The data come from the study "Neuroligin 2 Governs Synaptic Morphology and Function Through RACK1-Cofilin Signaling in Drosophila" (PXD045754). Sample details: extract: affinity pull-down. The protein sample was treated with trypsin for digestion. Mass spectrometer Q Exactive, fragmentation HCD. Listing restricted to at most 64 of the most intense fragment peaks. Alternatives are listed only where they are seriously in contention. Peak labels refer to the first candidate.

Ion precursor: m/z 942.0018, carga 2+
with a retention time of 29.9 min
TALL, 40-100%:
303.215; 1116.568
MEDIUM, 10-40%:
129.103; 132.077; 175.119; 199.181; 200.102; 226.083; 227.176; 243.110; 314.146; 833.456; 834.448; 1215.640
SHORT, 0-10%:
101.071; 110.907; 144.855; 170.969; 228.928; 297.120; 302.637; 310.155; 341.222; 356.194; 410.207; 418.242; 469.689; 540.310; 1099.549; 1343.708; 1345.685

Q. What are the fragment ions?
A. 175.119 is y1+ +R, 303.215 is y2+ +K, 418.242 is y3+ +D, 833.456 is y7+, 1116.568 is y10+ +PAD, 1215.640 is y11+ +V, 1343.708 is y12+ +Q, 227.176 is b2+ +LI, 341.222 is b3+ +N, 540.310 is b5+ +QA, 1099.549 is y10-NH3+, 199.181 is a2+, 200.102 is QA internal, 243.110 is NQ internal, 314.146 is NQA internal, 356.194 is INQ internal, 101.071 is imm. Q

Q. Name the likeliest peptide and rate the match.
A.
1. LINQAQVPADTQSVDKR (99%)